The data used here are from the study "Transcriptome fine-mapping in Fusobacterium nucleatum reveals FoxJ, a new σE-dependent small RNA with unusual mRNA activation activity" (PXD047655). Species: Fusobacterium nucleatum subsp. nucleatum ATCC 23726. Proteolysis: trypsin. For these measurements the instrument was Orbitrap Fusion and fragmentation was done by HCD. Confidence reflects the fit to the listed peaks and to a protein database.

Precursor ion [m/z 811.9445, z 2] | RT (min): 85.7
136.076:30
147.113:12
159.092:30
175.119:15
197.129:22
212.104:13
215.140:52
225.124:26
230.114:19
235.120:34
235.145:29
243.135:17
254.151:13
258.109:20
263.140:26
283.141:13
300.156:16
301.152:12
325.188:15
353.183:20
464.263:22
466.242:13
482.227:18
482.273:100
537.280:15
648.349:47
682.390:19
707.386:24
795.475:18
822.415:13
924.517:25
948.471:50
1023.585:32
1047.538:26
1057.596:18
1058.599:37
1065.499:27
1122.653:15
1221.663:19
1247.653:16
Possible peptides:
* ELGAEVVEISLPHTK isolated at M+1 0.90
Neutral mass: 1621.874 Da (M+1 peak)
Order not shown by the fragments: E1-L2, A4-E5, S10-L11, P12-T14
Fragment annotation: 147.11 y1; 215.14 a2; 225.12 b2-H2O; 243.14 b2; 258.11 GAE internal; 300.16 b3; 353.18 b4-H2O; 464.26 y4-H2O; 482.23 b5-H2O; 482.27 y4; 682.39 y6; 795.48 y7; 924.52 y8; 1023.59 y9; 1122.65 y10
Further peaks fit a co-eluting peptide: VYLSLVHYPVYNR (2+, m/z 811.94): 175.12 y1; 263.14 b2; 648.35 y5; 948.47 y7; 1047.54 y8; 1247.65 y10